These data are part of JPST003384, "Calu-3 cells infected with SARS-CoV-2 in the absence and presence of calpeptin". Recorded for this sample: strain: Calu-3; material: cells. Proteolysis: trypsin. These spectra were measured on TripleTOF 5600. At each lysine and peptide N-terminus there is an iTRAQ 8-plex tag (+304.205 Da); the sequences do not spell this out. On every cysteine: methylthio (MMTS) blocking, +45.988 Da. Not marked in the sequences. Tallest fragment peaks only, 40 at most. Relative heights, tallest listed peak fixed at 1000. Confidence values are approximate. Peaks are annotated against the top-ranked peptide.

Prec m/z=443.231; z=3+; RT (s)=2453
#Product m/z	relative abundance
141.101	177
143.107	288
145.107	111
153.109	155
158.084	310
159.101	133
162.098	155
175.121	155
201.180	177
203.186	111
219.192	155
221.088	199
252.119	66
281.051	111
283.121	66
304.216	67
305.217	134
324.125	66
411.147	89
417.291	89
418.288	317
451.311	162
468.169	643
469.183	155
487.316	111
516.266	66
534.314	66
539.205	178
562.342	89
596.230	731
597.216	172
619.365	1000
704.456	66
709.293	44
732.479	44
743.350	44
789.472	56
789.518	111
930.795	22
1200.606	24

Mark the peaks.
619.37 -> b4 | 596.23 -> y6 | 468.17 -> y4 | 539.21 -> y5 | 175.12 -> y1 | 487.32 -> b2-H2O | 411.15 -> y3 | 562.34 -> b3 | 789.47 -> b6

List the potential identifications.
{"LSGGLGAGSCR": "almost certain"}